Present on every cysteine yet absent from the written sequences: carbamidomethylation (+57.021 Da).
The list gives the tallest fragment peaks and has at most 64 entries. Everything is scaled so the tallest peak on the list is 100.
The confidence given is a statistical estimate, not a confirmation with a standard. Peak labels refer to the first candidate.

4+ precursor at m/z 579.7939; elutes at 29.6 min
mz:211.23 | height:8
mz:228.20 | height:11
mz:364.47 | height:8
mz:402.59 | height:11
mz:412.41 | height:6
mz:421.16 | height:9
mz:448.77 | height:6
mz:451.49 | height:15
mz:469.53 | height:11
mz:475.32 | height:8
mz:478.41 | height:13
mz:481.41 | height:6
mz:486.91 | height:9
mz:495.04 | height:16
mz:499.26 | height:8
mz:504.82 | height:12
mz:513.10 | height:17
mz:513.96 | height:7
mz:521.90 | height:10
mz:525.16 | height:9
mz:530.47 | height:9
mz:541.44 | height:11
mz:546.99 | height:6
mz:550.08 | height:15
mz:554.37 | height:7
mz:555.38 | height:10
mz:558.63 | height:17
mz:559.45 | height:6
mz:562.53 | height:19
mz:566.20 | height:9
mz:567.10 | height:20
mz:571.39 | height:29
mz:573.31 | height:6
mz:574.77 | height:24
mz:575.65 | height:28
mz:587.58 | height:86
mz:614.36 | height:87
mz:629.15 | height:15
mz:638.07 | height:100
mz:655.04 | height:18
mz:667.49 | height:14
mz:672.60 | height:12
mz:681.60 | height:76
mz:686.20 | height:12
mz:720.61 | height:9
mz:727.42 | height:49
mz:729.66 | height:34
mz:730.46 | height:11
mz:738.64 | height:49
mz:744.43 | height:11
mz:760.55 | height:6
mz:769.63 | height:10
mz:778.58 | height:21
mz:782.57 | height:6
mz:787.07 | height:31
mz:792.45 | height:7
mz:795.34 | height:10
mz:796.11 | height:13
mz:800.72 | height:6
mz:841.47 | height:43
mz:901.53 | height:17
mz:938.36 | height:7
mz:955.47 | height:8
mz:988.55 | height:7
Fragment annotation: 638.07 y11^2 | 614.36 b6 | 587.58 y10^2 | 681.60 y12^2 | 738.64 y13^2 | 727.42 b7 | 841.47 b8 | 575.65 p-H2O^4 | 901.53 y7 | 495.04 y8^2 | 451.49 y7^2 | 667.49 y5 | 478.41 b9^2 | 228.20 b2 | 795.34 y14^2 | 521.90 b10^2 | 530.47 y4 | 421.16 b8^2 | 364.47 b7^2 | 955.47 b9 | 499.26 b5 | 988.55 y8 | 481.41 b5-H2O | 412.41 b4
First choice: ARPSSDLNNSTGQSPHHKVQR
Conf.: 99%
Modified residues: none
Chemical formula: C94H154N36O33
Monoisotopic mass: 2315.1479 Da
Error: -0.6 ppm
Explained intensity: 58%
Bond coverage: 13 of 20
Species: Pogona vitticeps
Residues the ladder does not order: A1-R2, P3-S4, G12-Q13, P15-H16, K18-R21

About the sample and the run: organism=Pogona vitticeps. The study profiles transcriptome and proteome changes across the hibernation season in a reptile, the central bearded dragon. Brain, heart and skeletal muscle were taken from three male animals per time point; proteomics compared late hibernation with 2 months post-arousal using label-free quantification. Proteins were subjected to digestion with trypsin. Tandem mass spectra were obtained on Orbitrap Fusion Lumos. Fragment tolerance: 0.5 m/z.